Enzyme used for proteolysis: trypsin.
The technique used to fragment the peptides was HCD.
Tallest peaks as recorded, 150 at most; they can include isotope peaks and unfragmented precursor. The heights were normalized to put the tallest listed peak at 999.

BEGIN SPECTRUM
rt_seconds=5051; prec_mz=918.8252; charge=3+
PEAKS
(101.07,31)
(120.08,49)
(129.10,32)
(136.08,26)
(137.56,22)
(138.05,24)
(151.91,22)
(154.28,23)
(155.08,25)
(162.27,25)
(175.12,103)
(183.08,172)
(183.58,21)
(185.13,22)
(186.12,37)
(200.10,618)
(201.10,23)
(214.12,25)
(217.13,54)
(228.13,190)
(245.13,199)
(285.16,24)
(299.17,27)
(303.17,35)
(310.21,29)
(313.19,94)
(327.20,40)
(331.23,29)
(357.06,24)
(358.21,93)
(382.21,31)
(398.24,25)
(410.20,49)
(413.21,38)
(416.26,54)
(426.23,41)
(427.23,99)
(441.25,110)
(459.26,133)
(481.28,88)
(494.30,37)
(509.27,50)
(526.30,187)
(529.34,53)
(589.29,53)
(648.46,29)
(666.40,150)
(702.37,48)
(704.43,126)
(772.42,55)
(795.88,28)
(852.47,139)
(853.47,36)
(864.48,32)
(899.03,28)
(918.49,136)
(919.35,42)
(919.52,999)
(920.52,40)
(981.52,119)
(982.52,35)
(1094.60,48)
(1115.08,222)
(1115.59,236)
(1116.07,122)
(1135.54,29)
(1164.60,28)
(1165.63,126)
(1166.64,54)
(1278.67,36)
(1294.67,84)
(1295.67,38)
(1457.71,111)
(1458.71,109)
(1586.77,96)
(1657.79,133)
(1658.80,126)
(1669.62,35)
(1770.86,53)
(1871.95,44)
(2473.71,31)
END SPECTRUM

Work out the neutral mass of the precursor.
It comes to 2753.454 Da, via (m/z − 1.00728) × 3.

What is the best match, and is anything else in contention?
AQINVPFLTLAEYEALEWHLLQR (near certain, 99%)

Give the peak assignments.
101.07  imm(Q)
120.08  imm(F)
136.08  imm(Y)
175.12  y1
183.08  b2-NH3
185.13  internal LA
186.12  internal NV-CO
200.10  b2
201.10  b2 isotope
214.12  internal NV
217.13  internal PF-CO
228.13  internal IN
245.13  internal PF
303.17  y2
313.19  b3
327.20  internal INV
358.21  internal PFL
410.20  b4-NH3
416.26  y3
427.23  b4
459.26  internal PFLT
509.27  b5-NH3
526.30  b5
529.34  y4
666.40  y5
852.47  y6
981.52  y7
982.52  y7 isotope
1094.60  y8
1115.08  y18++
1115.59  y18++ isotope
1164.60  y19++
1165.63  y9
1294.67  y10
1295.67  y10 isotope
1586.77  y12
1657.79  y13
1658.80  y13 isotope
1871.95  y15

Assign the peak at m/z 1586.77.
m/z 1586.77 corresponds to y12, i.e. the last 12 residues (EYEALEWHLLQR), charge 1+.